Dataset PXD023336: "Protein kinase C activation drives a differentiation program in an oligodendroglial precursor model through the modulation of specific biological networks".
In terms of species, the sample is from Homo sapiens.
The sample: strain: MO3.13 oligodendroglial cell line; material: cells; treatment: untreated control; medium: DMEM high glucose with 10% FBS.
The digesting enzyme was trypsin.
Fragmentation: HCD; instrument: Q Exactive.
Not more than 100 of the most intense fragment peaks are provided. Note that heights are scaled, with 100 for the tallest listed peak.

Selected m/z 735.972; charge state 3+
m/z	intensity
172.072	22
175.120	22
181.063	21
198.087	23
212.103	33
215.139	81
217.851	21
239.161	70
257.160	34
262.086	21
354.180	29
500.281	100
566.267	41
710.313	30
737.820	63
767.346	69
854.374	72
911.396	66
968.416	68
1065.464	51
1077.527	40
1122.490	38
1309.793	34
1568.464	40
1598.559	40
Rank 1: NM[+15.9949]GGPYGGGNYGPGGSGGSGGYGGR
ID confidence: 0.90
Modified residues: oxidation on M2
Calculated monoisotopic mass: 2204.8930 Da
Cleavages seen: 9 of 24
Taxon: Homo sapiens
Measured neutral mass: 2204.894 Da
Peak assignments: 175.12 is y1 | 566.27 is y6 | 767.35 is y9 | 854.37 is y10 | 911.40 is y11 | 968.42 is y12 | 1065.46 is y13 | 1122.49 is y14 | 262.09 is b2 | 198.09 is b2-CH4SO | 172.07 is GN internal | 212.10 is GGP internal